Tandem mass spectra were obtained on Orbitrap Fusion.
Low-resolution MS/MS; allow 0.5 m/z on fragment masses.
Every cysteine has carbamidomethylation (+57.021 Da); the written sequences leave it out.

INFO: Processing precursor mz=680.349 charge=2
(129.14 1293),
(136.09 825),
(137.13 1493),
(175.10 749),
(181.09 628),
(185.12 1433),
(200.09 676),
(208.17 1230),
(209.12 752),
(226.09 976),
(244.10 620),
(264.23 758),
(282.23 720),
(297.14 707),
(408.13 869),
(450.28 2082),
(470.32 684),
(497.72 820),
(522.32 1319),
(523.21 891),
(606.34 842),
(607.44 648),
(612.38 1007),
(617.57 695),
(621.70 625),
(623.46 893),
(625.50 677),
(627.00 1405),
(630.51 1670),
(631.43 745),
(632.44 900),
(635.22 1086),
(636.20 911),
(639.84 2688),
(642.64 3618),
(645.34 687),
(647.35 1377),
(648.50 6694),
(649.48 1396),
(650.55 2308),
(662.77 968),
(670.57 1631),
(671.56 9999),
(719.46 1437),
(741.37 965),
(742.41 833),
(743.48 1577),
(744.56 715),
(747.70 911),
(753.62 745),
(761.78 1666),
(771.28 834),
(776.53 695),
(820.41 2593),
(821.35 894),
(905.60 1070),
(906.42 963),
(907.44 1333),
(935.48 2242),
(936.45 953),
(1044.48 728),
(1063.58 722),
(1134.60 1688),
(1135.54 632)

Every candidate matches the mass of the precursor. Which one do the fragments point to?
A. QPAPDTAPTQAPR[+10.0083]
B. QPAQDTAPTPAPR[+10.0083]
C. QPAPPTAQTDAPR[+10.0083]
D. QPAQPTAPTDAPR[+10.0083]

B, which is QPAQDTAPTPAPR[+10.0083]. Matched b and y ion counts: 6 for A, 11 for B, 6 for C and 9 for D.

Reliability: 99%
Peak assignments: 671.56 (p-H2O++) | 648.50 (y6) | 820.41 (y8) | 935.48 (y9) | 450.28 (y4) | 1134.60 (y11) | 719.46 (y7) | 185.12 (y1) | 649.48 (y6 isotope) | 522.32 (b5-H2O) | 208.17 (b2-H2O) | 226.09 (b2) | 936.45 (y9 isotope) | 821.35 (y8 isotope) | 408.13 (b4-NH3) | 264.23 (y2-H2O) | 1063.58 (y10) | 282.23 (y2) | 297.14 (b3) | 1135.54 (y11 isotope)